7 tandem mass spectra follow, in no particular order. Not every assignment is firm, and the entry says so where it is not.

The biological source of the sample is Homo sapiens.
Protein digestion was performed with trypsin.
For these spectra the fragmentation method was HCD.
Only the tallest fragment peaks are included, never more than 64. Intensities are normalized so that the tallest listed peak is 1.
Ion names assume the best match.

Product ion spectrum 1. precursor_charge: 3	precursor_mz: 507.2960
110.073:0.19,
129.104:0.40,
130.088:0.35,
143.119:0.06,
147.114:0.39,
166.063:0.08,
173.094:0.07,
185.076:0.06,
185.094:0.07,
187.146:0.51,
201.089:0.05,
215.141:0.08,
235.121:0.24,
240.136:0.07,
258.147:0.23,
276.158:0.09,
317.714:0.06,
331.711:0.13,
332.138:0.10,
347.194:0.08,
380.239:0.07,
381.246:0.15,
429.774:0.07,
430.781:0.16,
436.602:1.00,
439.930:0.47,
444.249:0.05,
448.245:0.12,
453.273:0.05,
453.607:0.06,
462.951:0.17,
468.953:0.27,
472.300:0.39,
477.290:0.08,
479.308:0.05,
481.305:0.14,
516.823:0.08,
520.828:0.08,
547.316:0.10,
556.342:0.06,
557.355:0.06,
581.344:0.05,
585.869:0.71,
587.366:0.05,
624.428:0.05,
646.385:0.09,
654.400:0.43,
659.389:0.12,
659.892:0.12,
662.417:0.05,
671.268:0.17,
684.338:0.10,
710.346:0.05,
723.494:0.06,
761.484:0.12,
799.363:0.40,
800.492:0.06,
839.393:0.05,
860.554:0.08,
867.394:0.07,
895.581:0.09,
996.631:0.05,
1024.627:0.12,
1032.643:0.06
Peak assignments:
ion	m/z
y1	147.114
y2	276.158
y3	347.194
y4	448.245
y5	547.316
y6	646.385
y10^2	557.355
y11^2	585.869
y12^2	654.400
y12^3	436.602
y13^3	468.953
y1-18	129.104
y1-17	130.088
y2-18	258.147
b3-18	332.138
a2	185.094
imm(H)	110.073
Possible peptides:
* DPHGLRVVVVTAEK (confidence 0.99)
Monoisotopic mass: 1518.8518 Da; Cleavages seen: 10 of 13; Protein match: Serine/threonine-protein phosphatase CPPED1 (CPPED1, Q9BRF8); Taxon: Homo sapiens

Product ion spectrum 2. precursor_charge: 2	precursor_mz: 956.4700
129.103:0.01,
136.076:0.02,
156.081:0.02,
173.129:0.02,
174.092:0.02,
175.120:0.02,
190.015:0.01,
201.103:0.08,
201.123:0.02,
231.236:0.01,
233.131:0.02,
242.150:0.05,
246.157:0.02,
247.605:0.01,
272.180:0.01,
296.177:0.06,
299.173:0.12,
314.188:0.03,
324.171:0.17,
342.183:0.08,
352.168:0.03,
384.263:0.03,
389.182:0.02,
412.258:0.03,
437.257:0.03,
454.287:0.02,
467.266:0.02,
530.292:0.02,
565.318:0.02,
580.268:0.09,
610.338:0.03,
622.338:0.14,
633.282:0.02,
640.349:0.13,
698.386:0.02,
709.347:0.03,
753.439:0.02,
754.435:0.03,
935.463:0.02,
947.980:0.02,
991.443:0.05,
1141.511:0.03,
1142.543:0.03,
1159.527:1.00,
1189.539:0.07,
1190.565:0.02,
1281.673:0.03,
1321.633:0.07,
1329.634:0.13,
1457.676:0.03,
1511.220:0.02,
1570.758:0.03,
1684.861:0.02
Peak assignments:
ion	m/z
y1	175.120
y2	246.157
y5	633.282
y9	991.443
y11	1159.527
y11^2	580.268
y13	1329.634
b2	342.183
b5	640.349
b6	753.439
y11-18	1141.511
b2-18	324.171
b3-18	437.257
b4-18	565.318
b5-18	622.338
a1	201.103
a2	314.188
int. LQ	242.150
int. LQG	299.173
int. LLQG	412.258
Possible peptides:
* (ac)-WLLQGIPAGTAEEEEAR (confidence 0.90)
Monoisotopic mass: 1910.9374 Da; Cleavages seen: 8 of 16; Protein match: PALM2-AKAP2 fusion protein (PALM2AKAP2, Q9Y2D5); Taxon: Homo sapiens

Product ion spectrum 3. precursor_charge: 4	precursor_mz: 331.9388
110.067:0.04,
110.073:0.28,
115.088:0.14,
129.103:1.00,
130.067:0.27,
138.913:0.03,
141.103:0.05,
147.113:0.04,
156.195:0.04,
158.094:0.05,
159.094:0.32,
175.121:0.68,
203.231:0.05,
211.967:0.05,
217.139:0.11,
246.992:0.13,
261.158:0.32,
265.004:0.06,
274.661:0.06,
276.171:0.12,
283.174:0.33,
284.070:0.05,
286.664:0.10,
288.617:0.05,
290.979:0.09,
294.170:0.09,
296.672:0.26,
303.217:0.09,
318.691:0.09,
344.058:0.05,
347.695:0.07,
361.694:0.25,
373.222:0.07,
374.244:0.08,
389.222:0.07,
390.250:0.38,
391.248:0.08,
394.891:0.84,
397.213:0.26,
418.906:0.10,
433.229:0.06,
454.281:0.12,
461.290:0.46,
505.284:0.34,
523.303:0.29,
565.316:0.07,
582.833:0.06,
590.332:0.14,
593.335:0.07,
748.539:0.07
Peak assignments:
ion	m/z
y1	175.121
y2	303.217
y3	390.250
y4	461.290
y5	590.332
y8^2	523.303
y9^3	394.891
y1-17	158.094
y3-17	373.222
y5-18^2	286.664
y9-18^2	582.833
a2	115.088
int. HR	294.170
int. HRLW	593.335
imm(H)	110.073
imm(W)	159.094
Possible peptides:
* AAHRLWEASKR (confidence 0.99)
Monoisotopic mass: 1323.7160 Da; Cleavages seen: 7 of 10; Protein match: Dehydrogenase/reductase SDR family member 13 (DHRS13, Q6UX07); Taxon: Homo sapiens

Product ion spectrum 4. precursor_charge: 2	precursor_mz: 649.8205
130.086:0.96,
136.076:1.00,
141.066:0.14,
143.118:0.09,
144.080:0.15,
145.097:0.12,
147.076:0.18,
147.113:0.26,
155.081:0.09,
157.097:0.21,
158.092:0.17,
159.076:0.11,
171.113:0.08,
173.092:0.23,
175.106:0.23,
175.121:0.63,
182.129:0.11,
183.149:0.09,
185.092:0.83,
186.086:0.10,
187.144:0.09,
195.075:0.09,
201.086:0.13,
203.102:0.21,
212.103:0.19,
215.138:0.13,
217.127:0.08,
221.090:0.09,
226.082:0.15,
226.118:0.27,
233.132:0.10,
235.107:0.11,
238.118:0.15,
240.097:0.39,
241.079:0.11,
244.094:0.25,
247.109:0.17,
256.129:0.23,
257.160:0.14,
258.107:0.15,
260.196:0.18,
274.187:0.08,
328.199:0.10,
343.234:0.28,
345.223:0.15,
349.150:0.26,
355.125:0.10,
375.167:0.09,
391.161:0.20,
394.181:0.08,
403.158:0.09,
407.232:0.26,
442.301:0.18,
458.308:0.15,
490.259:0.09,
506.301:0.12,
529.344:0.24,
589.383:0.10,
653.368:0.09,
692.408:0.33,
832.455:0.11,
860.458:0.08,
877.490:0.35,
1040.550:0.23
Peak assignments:
ion	m/z
y1	175.121
y2	274.187
y3	345.223
y4	458.308
y5	529.344
y6	692.408
y8	877.490
y9	1040.550
b2	258.107
y1-17	158.092
y2-17	257.160
y3-17	328.199
y8-17	860.458
b2-18	240.097
b2-17	241.079
b3-18	403.158
int. QYG	349.150
imm(Y)	136.076
Possible peptides:
* EQYGQYALAVR at M+1 (confidence 0.85)
Monoisotopic mass: 1296.6463 Da; Cleavages seen: 8 of 10; Protein match: Desmoglein-1 (DSG1, Q02413); Taxon: Homo sapiens

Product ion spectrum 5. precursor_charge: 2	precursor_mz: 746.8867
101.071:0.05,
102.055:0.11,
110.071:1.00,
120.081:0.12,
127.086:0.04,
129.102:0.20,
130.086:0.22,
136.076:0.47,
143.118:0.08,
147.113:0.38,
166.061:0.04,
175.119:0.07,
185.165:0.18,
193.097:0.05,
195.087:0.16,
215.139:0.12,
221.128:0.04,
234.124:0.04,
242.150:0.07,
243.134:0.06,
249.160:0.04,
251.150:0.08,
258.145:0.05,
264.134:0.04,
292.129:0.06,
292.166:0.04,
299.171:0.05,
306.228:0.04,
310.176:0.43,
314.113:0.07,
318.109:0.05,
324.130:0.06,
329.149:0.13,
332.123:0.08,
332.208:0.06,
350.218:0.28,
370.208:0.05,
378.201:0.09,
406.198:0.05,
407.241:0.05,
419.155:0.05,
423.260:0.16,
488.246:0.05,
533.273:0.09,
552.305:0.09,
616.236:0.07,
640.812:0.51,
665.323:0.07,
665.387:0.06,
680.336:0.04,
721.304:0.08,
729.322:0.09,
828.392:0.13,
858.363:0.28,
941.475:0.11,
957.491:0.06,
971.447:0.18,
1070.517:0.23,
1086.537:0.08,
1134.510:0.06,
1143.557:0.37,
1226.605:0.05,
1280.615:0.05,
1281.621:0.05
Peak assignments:
ion	m/z
y1	147.113
y2	310.176
y3	423.260
y4	552.305
y5	665.387
y7	957.491
y8	1086.537
y9	1143.557
y10	1280.615
y10^2	640.812
b3	350.218
b4	407.241
b6	665.323
b7	828.392
b8	941.475
b9	1070.517
y1-18	129.102
y1-17	130.086
y2-18	292.166
b3-18	332.208
a2	185.165
int. HG	195.087
int. LE-28	215.139
int. LE	243.134
int. LH	251.150
int. HGE	324.130
int. Q(deam)YL	406.198
imm(E)	102.055
imm(H)	110.071
imm(Y)	136.076
y10+i	1281.621
Possible peptides:
* VLHGEQ(deam)YLELYK (confidence 0.99)
Monoisotopic mass: 1491.7609 Da; Cleavages seen: 10 of 11; Protein match: Peroxisomal multifunctional enzyme type 2 (HSD17B4, P51659); Taxon: Homo sapiens

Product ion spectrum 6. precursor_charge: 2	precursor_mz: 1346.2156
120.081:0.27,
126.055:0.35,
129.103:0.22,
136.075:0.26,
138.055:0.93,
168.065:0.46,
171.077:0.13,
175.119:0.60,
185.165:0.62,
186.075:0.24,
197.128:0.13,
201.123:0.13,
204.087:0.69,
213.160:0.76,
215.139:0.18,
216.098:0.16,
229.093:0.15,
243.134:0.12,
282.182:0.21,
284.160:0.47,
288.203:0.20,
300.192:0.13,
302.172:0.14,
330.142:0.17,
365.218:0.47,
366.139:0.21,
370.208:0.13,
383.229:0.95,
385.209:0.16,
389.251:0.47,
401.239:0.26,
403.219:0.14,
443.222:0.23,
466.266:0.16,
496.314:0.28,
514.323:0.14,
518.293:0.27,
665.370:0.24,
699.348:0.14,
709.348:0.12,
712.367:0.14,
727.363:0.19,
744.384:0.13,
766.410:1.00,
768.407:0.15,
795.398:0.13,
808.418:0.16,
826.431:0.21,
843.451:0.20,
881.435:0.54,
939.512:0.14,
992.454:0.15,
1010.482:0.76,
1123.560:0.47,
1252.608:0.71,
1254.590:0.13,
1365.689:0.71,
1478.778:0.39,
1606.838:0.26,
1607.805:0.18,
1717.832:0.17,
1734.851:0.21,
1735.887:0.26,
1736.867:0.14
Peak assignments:
ion	m/z
y1	175.119
y2	288.203
y3	389.251
y4	518.293
y5	665.370
y6	766.410
y7	881.435
y8	1010.482
y9	1123.560
y10	1252.608
y11	1365.689
y12	1478.778
y13	1606.838
y14	1735.887
b2	213.160
b3	300.192
b4	401.239
b5	514.323
b8	843.451
y13-17^2	795.398
b3-18	282.182
b4-18	383.229
b5-18	496.314
b8-17	826.431
b9-17	939.512
a2	185.165
int. TI-18	197.128
int. IS	201.123
int. TI	215.139
int. TN	216.098
int. NN	229.093
int. IQ(deam)	243.134
int. IST-18	284.160
int. IST	302.172
int. TNN	330.142
int. STIT	403.219
int. ITNN	443.222
imm(F)	120.081
Possible peptides:
* VISTITNNIQ(deam)QIIEIEDTFETLR (confidence 0.45)
* VISTITNNIQQ(deam)IIEIEDTFETLR (confidence 0.25)
* VISTITNNIQQIIEIEDTFETLR at M+1 (confidence 0.25)
Protein match: Transforming growth factor-beta-induced protein ig-h3 (TGFBI, Q15582); Taxon: Homo sapiens

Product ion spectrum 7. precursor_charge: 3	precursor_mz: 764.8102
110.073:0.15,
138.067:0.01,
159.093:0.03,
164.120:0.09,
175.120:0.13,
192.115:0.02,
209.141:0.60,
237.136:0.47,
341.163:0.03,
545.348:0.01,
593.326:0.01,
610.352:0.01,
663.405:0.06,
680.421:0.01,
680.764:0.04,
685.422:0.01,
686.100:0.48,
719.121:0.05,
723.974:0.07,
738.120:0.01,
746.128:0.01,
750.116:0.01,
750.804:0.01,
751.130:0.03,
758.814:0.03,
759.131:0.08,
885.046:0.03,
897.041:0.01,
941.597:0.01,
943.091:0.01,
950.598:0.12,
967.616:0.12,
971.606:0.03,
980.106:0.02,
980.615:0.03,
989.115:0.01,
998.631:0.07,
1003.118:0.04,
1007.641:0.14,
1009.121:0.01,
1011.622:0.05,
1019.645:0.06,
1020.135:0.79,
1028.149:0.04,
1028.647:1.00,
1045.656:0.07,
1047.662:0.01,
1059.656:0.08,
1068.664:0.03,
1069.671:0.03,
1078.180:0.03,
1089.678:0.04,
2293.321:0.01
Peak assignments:
ion	m/z
y1	175.120
y8	967.616
y12^2	723.974
y17^2	1028.647
y17^3	686.100
y18^2	1078.180
y18^3	719.121
b2	237.136
b11^2	663.405
b15^2	897.041
b17^2	1003.118
b18^2	1059.656
y8-17	950.598
y15-17^2	943.091
y16-17^2	971.606
y17-17^2	1020.135
y18-17^2	1069.671
a2	209.141
precursor-17^3	759.131
int. PGW	341.163
int. PGWLR	610.352
int. PLAWLV	680.421
imm(H)	110.073
imm(W)	159.093
Possible peptides:
* HVPGWLRPLLRPLAWLVLR (confidence 0.90)
Monoisotopic mass: 2291.3895 Da; Cleavages seen: 7 of 18; Protein match: Dehydrogenase/reductase SDR family member 13 (DHRS13, Q6UX07); Taxon: Homo sapiens